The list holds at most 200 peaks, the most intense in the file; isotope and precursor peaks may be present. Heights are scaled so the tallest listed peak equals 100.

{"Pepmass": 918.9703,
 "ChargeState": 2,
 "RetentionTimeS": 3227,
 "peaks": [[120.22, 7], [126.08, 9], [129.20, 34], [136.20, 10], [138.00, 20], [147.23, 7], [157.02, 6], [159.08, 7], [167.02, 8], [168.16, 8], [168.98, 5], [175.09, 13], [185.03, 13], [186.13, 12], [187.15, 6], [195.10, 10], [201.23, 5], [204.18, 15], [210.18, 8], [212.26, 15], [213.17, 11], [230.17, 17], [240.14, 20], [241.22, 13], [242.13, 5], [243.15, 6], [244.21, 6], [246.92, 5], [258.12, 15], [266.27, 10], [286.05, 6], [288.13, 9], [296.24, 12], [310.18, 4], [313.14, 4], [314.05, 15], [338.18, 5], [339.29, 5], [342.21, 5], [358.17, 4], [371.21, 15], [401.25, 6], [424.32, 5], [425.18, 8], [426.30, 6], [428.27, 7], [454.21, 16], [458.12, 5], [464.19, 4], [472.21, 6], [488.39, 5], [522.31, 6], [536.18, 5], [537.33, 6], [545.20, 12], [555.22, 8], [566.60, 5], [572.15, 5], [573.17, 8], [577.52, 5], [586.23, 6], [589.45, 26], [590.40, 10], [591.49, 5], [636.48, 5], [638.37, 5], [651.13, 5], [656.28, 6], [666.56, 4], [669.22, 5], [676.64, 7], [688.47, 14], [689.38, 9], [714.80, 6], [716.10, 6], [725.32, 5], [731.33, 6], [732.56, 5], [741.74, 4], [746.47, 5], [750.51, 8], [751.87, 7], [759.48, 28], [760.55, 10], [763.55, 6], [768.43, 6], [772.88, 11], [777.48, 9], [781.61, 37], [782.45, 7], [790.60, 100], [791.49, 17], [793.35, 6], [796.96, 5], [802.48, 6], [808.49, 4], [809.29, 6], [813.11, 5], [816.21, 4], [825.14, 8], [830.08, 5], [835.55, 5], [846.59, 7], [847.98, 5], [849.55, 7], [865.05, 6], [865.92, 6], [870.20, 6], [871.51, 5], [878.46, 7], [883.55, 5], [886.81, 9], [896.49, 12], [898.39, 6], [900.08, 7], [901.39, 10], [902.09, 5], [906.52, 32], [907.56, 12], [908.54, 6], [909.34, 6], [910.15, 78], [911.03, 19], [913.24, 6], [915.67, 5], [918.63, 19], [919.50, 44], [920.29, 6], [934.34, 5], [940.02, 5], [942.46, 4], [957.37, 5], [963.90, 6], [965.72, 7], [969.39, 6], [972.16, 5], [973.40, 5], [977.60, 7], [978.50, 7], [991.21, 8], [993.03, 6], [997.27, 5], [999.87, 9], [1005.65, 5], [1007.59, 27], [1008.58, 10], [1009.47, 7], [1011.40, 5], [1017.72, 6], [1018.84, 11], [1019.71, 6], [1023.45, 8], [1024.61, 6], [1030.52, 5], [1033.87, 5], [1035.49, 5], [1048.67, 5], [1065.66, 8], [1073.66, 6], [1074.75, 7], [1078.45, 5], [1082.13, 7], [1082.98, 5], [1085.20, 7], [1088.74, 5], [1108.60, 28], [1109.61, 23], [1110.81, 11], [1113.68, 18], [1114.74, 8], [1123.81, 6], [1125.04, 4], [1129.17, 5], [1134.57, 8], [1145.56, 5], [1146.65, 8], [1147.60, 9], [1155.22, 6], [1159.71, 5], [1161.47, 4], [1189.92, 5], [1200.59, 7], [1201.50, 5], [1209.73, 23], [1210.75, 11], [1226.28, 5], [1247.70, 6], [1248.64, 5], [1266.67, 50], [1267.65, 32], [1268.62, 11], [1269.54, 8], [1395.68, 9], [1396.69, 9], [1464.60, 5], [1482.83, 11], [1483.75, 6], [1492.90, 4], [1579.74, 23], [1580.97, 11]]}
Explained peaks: 175.09: y1; 288.13: y2; 401.25: y3; 488.39: y4; 589.45: y5; 688.47: y6; 759.48: y7; 906.52: y8; 1007.59: y9; 1108.60: y10; 1209.73: y11; 1266.67: y12; 1395.68: y13; 1482.83: y14; 1579.74: y15; 790.60: y15^2; 258.12: b2; 1078.45: b10; 781.61: y15-H2O^2; 240.14: b2-H2O; 338.18: b3-NH3; 425.18: b4-NH3; 230.17: a2; 910.15: precursor-H2O^2; 590.40: y5+i; 760.55: y7+i; 907.56: y8+i; 1008.58: y9+i; 1109.61: y10+i; 1210.75: y11+i; 1267.65: y12+i; 1396.69: y13+i; 1483.75: y14+i
Top candidate: QEPSQ(deam)GTTTFAVTSILR
Certainty: fairly high, 90%
Close rivals: n/a
Modifications: deamidation on Q5; Elemental formula: C79H129N21O29; Monoisotopic mass: 1835.9265 Da; Mass error: -0.3 ppm; Matched intensity: 36%; Bond coverage: 15 of 16; Protein: Immunoglobulin heavy constant alpha 1 (IGHA1, P01876); Species: Homo sapiens; Measured neutral mass: 1835.926 Da

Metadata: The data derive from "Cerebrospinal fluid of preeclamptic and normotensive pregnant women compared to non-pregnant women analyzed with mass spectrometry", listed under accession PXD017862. The origin of the sample is Homo sapiens. Recorded for this sample: material: cerebrospinal fluid; clinical group: non-pregnant. For digestion, trypsin was used. These are HCD spectra acquired on Orbitrap Fusion Lumos. Fragments were measured at unit resolution, so match them within 0.5 m/z.